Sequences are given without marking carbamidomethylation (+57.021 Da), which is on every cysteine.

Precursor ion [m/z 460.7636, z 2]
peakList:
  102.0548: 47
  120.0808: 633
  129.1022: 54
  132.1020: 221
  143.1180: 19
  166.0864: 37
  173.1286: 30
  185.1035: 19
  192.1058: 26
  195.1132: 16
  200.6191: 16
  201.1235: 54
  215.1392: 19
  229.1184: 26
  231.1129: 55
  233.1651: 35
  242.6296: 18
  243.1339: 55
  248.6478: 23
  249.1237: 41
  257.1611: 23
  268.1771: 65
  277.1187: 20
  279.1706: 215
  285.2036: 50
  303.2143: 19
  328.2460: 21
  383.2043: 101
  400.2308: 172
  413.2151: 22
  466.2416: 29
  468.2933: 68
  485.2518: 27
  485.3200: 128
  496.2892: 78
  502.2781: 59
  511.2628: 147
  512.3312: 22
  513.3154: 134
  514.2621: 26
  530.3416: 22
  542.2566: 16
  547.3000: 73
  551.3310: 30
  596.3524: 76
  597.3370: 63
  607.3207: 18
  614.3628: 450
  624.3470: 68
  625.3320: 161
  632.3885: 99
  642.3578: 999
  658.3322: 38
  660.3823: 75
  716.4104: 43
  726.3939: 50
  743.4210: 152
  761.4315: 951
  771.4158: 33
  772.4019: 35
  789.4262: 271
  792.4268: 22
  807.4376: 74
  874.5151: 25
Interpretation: KRDLEFL - firm
Monoisotopic mass: 919.5127 Da; Precursor error: -0.1 ppm; Backbone bonds with an ion: 6 of 6; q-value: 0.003; Organism: Caenorhabditis elegans; Termini: one end was not made by the enzyme; Order not fixed by the main ion series: none
Ion assignments: 642.3578: b5, 761.4315: a6, 120.0808: immonium F, 614.3628: a5, 789.4262: b6, 132.1020: y1, 279.1706: y2, 400.2308: b3, 625.3320: b5-NH3, 513.3154: b4, 485.3200: a4, 383.2043: b3-NH3, 496.2892: b4-NH3, 624.3470: b5-H2O, 268.1771: b2-NH3, 243.1339: LE internal, 201.1235: DL-CO internal, 285.2036: b2, 102.0548: immonium E, 249.1237: EF-CO internal, 772.4019: b6-NH3, 771.4158: b6-H2O, 514.2621: RDLE internal, 229.1184: DL internal, 248.6478: b4-NH3 2+, 257.1611: b4 2+, 792.4268: y6, 277.1187: EF internal, 215.1392: LE-CO internal

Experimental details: The sample was obtained from Caenorhabditis elegans. Sample conditions: strain: syp-4::ha(ie29); gfp::cosa-1(meIs8); genotype: HA-tagged SYP-4, GFP-tagged COSA-1; material: meiotic nuclei from germline; time: young adult (48 hours after L1); medium: peptone-enriched nematode growth medium with E. coli OP50; treatment: bait: anti-HA antibody (SYP-4::HA); extract: anti-HA immunoprecipitation, in-gel digestion. The proteins were cleaved with chymotrypsin.